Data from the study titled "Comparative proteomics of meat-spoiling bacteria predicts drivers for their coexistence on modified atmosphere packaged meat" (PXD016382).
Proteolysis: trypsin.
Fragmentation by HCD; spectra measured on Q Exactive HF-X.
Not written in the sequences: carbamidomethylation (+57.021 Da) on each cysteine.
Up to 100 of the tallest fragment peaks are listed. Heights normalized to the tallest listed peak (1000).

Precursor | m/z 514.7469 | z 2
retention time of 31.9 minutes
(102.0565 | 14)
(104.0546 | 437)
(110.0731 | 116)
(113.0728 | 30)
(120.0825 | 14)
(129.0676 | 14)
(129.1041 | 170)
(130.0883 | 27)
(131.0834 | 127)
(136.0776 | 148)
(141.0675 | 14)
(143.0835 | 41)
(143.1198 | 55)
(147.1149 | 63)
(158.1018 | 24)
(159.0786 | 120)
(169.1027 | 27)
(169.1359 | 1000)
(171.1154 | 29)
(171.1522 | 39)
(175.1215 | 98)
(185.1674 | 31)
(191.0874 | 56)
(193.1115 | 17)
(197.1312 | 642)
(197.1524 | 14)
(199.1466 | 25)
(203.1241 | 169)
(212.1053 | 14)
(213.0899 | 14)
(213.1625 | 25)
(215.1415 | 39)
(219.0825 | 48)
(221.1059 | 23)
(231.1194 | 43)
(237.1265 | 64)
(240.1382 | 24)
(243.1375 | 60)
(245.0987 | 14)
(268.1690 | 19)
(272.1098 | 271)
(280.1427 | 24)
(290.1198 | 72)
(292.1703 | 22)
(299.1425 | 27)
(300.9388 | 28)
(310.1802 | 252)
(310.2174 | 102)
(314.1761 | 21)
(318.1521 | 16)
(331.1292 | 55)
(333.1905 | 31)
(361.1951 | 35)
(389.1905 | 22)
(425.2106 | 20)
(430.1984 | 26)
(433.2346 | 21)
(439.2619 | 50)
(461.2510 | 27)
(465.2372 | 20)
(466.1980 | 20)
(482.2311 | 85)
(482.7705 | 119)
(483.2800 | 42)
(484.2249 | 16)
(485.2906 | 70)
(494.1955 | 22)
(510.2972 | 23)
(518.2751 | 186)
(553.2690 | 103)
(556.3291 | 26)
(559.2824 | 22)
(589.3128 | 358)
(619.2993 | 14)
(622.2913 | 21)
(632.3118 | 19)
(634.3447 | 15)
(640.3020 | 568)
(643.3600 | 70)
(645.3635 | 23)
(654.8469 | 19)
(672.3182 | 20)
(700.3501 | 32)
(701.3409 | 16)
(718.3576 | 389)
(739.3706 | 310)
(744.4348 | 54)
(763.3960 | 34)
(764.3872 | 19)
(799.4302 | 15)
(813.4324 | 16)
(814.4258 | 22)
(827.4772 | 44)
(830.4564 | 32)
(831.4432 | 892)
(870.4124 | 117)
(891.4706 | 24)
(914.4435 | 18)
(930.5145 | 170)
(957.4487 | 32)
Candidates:
  ASMVSAGDYK - very strong, 99%
Chemical formula: C43H69N11O16S; Calculated mass: 1027.4644 Da; Mass error: +14.4 ppm; Explained intensity: 34%; Backbone bonds with an ion: 9 of 9; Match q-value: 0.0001; Source protein: Large ribosomal subunit protein bL35 (rpmI, A0A2R7ZZ79); Location: 47-56; Precursor neutral mass: 1027.479 Da; Residues whose order the peaks leave open: none
Ions assigned: {"147.1149": "y1", "310.1802": "y2", "425.2106": "y3", "482.2311": "y4", "553.2690": "y5", "640.3020": "y6", "739.3706": "y7", "870.4124": "y8", "957.4487": "y9", "159.0786": "b2", "290.1198": "b3", "389.1905": "b4", "129.1041": "y1-H2O", "130.0883": "y1-NH3", "292.1703": "y2-H2O", "622.2913": "y6-H2O", "141.0675": "b2-H2O", "272.1098": "b3-H2O", "131.0834": "a2", "361.1951": "a4", "318.1521": "internal SMV", "331.1292": "internal SAGD", "104.0546": "Imm-M", "136.0776": "Imm-Y"}